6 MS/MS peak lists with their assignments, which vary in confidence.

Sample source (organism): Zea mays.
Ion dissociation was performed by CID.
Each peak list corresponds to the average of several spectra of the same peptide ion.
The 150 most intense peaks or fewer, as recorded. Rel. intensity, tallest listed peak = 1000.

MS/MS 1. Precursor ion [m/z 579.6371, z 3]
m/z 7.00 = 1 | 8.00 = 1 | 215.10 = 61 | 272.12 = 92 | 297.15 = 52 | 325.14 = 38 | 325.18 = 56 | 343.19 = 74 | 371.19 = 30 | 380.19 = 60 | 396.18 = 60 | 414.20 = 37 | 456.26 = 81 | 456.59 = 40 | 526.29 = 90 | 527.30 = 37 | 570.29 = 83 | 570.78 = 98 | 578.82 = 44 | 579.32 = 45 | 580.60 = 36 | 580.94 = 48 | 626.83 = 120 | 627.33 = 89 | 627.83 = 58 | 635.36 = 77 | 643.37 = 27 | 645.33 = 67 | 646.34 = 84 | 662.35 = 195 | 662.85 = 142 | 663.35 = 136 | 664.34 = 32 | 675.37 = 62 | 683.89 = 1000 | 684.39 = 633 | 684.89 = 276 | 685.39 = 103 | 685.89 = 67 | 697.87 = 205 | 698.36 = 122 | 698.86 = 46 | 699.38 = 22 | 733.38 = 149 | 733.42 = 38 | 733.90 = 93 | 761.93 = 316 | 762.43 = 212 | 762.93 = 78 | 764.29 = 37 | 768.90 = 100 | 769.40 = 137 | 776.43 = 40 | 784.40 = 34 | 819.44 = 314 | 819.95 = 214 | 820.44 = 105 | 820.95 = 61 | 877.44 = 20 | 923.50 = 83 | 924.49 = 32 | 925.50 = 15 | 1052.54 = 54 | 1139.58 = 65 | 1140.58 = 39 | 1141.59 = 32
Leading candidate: EAAAAALSEFIHHIEK - 0.99
PTMs: none | Calculated mass: 1735.8893 Da
Annotation:
526.29  y4
776.43  y6
923.50  y7
1052.54  y8
1139.58  y9
570.29  y9^2
626.83  y10^2
662.35  y11^2
697.87  y12^2
733.38  y13^2
768.90  y14^2
272.12  b3
414.20  b5
645.33  y5-18
325.14  b4-18
396.18  b5-18
343.19  int. AALS
380.19  int. HIE
527.30  y4 M+1
570.78  y9^2 M+1
627.33  y10^2 M+1
627.83  y10^2 M+2
662.85  y11^2 M+1
663.35  y11^2 M+2
698.36  y12^2 M+1
698.86  y12^2 M+2
733.90  y13^2 M+1
769.40  y14^2 M+1
924.49  y7 M+1
925.50  y7 M+2
1140.58  y9 M+1
1141.59  y9 M+2

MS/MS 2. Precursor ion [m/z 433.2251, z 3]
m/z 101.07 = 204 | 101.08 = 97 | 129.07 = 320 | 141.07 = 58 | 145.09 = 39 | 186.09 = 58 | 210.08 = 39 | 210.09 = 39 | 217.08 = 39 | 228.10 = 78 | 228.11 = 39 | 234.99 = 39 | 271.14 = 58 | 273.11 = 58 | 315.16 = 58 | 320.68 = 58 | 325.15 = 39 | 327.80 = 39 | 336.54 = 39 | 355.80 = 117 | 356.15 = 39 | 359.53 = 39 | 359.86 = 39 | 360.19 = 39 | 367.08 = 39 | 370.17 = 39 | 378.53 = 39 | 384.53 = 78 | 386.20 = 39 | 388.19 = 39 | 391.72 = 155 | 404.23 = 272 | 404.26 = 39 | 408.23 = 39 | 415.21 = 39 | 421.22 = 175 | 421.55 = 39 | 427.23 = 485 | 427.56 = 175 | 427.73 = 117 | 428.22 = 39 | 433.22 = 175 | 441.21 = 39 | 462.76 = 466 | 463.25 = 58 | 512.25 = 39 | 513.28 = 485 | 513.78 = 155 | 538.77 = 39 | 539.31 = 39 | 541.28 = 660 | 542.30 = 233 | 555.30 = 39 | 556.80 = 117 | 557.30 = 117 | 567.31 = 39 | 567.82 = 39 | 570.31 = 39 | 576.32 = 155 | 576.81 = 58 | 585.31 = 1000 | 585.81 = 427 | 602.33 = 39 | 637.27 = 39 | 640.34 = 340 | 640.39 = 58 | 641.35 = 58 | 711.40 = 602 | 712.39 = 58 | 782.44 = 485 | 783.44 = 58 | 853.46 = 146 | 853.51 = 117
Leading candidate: GAGSTAAAAVHQTR - 0.99
PTMs: none | Calculated mass: 1296.6535 Da
Annotation:
404.23  y3
541.28  y4
271.14  y4^2
640.34  y5
320.68  y5^2
711.40  y6
782.44  y7
391.72  y7^2
853.46  y8
427.23  y8^2
462.76  y9^2
513.28  y10^2
556.80  y11^2
585.31  y12^2
129.07  b2
186.09  b3
273.11  b4
386.20  y3-18
576.32  y12-18^2
356.15  b5-18
101.07  a2
427.56  p-17^3
433.22  p^3
427.73  y8^2 M+1
513.78  y10^2 M+1
557.30  y11^2 M+1
576.81  y12-18^2 M+1
585.81  y12^2 M+1
641.35  y5 M+1
783.44  y7 M+1

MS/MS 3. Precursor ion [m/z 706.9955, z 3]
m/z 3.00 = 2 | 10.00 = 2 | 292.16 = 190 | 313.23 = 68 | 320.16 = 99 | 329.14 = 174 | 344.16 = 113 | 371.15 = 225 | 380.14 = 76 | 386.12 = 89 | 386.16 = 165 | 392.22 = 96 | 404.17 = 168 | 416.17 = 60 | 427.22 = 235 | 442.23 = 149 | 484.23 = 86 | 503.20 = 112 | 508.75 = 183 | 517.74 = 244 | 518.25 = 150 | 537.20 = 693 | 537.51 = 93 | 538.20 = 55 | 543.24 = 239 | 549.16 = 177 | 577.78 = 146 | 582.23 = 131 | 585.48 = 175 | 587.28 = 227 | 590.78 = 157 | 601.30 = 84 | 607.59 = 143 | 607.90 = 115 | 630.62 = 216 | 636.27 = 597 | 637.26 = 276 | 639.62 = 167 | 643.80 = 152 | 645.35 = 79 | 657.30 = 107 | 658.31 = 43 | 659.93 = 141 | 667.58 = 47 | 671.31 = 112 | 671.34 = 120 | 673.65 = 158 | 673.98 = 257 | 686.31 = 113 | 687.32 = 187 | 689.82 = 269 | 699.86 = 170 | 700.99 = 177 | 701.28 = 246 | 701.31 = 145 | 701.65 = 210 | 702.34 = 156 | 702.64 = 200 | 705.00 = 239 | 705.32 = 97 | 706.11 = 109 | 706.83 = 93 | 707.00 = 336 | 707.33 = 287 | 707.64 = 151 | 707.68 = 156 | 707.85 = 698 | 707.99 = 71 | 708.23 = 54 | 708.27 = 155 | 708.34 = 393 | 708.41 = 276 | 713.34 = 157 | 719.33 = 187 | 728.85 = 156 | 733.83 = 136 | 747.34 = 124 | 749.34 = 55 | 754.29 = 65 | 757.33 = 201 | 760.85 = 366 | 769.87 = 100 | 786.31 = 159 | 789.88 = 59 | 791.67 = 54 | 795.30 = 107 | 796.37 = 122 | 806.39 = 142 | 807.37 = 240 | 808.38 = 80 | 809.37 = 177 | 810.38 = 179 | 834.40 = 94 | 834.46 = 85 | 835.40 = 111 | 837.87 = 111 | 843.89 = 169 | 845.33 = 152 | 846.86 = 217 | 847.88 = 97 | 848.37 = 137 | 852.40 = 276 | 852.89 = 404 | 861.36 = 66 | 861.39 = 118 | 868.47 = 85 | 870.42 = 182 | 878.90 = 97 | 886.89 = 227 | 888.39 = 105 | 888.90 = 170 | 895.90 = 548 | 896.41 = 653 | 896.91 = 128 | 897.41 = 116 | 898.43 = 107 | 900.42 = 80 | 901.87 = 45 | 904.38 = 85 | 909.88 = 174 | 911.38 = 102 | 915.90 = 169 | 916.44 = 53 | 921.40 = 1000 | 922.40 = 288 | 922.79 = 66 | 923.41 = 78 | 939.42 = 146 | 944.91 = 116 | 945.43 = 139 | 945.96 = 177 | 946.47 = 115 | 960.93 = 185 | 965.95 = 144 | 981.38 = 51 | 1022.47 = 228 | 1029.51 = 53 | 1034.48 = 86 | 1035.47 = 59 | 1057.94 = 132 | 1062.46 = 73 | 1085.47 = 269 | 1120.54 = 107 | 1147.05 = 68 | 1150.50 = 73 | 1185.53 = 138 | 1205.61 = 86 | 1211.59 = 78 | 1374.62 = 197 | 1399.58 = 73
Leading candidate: GGDVSSNKPQDIDGLVDC[+57.0215]SR - 0.99
PTMs: carbamidomethylation on C18 | Calculated mass: 2117.9648 Da
Annotation:
537.20  y4
636.27  y5
749.34  y6
806.39  y7
921.40  y8
1034.48  y9
517.74  y9^2
1374.62  y12
852.40  y15^2
895.90  y16^2
945.43  y17^2
630.62  y17^3
329.14  b4
416.17  b5
503.20  b6
1085.47  b11
543.24  b11^2
657.30  b13^2
404.17  y3-18
904.38  y8-17
508.75  y9-18^2
843.89  y15-17^2
886.89  y16-18^2
1022.47  y19-18^2
590.78  b12-18^2
733.83  b15-17^2
700.99  p-18^3
701.31  p-17^3
427.22  int. SNKP
518.25  y9^2 M+1
538.20  y4 M+1
637.26  y5 M+1
701.65  p-17^3 M+1
852.89  y15^2 M+1
896.41  y16^2 M+1
896.91  y16^2 M+2
897.41  y16^2 M+3
922.40  y8 M+1
923.41  y8 M+2
1035.47  y9 M+1

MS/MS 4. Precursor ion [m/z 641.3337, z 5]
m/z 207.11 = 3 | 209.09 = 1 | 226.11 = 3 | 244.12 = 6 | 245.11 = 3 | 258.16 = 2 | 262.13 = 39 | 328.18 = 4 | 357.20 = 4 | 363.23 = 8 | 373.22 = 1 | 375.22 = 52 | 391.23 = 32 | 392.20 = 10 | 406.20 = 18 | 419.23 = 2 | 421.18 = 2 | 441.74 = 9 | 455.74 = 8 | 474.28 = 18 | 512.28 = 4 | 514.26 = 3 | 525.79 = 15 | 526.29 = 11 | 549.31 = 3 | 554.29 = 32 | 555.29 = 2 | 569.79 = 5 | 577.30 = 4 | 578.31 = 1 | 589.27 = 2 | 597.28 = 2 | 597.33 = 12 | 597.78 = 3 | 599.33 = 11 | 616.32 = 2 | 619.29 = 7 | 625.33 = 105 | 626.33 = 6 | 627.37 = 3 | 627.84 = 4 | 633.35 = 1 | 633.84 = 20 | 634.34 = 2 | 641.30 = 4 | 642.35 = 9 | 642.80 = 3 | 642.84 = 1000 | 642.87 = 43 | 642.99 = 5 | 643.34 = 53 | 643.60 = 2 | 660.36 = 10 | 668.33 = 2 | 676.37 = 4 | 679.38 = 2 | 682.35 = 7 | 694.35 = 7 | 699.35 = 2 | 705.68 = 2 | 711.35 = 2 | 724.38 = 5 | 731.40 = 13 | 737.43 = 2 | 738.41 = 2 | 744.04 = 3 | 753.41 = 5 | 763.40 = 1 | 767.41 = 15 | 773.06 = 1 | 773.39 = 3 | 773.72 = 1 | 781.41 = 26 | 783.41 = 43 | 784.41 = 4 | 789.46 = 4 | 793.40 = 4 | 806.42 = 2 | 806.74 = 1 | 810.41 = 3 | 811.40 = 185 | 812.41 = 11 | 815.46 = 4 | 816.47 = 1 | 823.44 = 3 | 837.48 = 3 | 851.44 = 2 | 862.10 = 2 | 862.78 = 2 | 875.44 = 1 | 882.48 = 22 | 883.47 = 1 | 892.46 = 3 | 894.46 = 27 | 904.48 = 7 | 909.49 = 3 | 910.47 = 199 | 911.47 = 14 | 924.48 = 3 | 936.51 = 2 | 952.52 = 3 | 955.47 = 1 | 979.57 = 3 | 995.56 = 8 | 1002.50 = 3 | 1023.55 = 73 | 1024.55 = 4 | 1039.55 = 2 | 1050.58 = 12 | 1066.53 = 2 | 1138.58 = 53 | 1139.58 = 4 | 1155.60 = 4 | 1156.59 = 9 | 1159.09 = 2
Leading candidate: FLAASEPAVSVQLGDHGHLAYSHTNQALLR - 0.60
Annotation:
815.46  y7
952.52  y8
1039.55  y9
668.33  y18^3
744.04  y20^3
773.06  y21^3
862.10  y24^3
619.29  b6
955.47  b10-18
773.39  y21^3 M+1
773.72  y21^3 M+2
816.47  y7 M+1

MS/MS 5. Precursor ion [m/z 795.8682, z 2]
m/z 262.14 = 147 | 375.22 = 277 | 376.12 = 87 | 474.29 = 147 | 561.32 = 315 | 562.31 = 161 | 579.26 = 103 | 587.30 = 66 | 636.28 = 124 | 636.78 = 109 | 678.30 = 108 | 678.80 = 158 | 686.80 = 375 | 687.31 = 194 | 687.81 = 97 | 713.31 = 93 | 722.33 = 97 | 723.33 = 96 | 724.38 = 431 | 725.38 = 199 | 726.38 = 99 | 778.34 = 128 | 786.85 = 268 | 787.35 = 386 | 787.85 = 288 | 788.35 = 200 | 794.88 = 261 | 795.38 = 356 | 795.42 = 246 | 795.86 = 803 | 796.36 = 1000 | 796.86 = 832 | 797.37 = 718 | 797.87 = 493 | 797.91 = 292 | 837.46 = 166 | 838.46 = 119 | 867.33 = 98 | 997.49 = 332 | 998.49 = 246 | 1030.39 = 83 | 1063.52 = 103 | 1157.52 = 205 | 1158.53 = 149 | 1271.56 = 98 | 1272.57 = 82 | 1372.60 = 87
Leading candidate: FATNC[+57.0215]C[+57.0215]LYSVLDK - 0.99
PTMs: carbamidomethylation on C5 and carbamidomethylation on C6 | Calculated mass: 1589.7218 Da
Annotation:
262.14  y2
375.22  y3
474.29  y4
561.32  y5
724.38  y6
837.46  y7
997.49  y8
1157.52  y9
579.26  y9^2
1271.56  y10
636.28  y10^2
1372.60  y11
686.80  y11^2
722.33  y12^2
867.33  b7
1030.39  b8
678.30  y11-17^2
713.31  y12-18^2
786.85  p-18^2
787.35  p-17^2
795.86  p^2
376.12  int. TNC[+57.0215]
562.31  y5 M+1
636.78  y10^2 M+1
678.80  y11-17^2 M+1
687.31  y11^2 M+1
687.81  y11^2 M+2
725.38  y6 M+1
726.38  y6 M+2
787.85  p-17^2 M+1
788.35  p-17^2 M+2
796.36  p^2 M+1
796.86  p^2 M+2
797.37  p^2 M+3
838.46  y7 M+1
998.49  y8 M+1
1158.53  y9 M+1
1272.57  y10 M+1

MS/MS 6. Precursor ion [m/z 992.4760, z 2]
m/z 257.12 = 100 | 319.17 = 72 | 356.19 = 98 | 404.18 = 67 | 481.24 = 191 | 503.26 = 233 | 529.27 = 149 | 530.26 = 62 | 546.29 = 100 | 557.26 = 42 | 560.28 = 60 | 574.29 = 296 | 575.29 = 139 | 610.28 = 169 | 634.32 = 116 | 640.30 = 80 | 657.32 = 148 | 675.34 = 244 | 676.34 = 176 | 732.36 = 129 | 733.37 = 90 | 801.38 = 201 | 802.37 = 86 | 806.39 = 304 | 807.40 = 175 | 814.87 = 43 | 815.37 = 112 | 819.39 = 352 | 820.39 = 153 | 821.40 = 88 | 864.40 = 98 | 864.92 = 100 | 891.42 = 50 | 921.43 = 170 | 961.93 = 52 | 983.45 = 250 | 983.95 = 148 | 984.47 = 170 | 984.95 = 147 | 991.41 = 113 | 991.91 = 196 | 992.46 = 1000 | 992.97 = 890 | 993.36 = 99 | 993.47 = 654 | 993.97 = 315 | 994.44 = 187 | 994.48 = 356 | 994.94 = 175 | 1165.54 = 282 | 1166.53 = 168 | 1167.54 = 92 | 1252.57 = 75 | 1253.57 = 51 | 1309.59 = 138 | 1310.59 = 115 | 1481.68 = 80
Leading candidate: GQAVFATGSPFDPVEYNGK - 0.99
PTMs: none | Calculated mass: 1982.9374 Da
Annotation:
481.24  y4
610.28  y5
806.39  y7
921.43  y8
1165.54  y10
1252.57  y11
1309.59  y12
1481.68  y14
814.87  y15^2
864.40  y16^2
257.12  b3
356.19  b4
503.26  b5
574.29  b6
675.34  b7
732.36  b8
819.39  b9
891.42  y17-17^2
557.26  b6-17
657.32  b7-18
801.38  b9-18
802.37  b9-17
546.29  a6
983.45  p-18^2
992.46  p^2
575.29  b6 M+1
676.34  b7 M+1
733.37  b8 M+1
807.40  y7 M+1
820.39  b9 M+1
821.40  b9 M+2
864.92  y16^2 M+1
983.95  p-18^2 M+1
984.47  p-18^2 M+2
984.95  p-18^2 M+3
992.97  p^2 M+1
993.47  p^2 M+2
993.97  p^2 M+3
1166.53  y10 M+1
1167.54  y10 M+2
1253.57  y11 M+1
1310.59  y12 M+1